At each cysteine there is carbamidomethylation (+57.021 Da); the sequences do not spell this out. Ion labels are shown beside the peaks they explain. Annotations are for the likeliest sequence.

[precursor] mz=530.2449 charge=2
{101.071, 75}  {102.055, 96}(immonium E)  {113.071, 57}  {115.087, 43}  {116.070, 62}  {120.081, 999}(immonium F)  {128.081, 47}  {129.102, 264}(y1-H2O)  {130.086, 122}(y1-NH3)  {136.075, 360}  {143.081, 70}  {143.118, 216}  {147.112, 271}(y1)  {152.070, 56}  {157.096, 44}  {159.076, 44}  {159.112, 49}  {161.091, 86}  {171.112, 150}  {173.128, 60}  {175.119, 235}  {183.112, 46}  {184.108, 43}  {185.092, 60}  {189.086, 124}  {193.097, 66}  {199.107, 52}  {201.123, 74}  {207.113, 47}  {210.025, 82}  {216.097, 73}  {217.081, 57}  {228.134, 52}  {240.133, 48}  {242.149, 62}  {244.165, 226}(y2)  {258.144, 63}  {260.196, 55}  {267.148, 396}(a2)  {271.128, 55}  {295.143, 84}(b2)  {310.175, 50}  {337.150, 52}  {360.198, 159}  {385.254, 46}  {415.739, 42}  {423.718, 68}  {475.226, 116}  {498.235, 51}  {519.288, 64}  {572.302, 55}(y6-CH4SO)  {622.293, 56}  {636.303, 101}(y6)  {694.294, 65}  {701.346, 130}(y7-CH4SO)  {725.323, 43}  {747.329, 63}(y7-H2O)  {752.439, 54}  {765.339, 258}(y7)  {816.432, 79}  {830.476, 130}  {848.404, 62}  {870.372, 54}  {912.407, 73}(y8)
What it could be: {"FFESM(ox)GTPK": "confident"}
Modifications: oxidation on M5
Theoretical neutral mass: 1058.4743 Da

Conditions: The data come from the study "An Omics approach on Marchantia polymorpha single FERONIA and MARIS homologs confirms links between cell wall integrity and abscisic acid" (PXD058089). Biological source: Marchantia polymorpha. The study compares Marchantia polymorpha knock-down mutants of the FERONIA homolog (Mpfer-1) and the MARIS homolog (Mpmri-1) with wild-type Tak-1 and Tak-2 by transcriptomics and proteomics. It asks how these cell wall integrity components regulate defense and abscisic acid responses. Recorded for this sample: run type: fraction series; material: thallus with rhizoids; pooled conditions: Tak-1, Tak-2, Mpfer-1, Mpmri-1; extract: strong cation exchange fractionation; fraction: SCX fraction 5. The proteins underwent trypsin digestion. Instrument: Q Exactive Plus (fragmentation by HCD).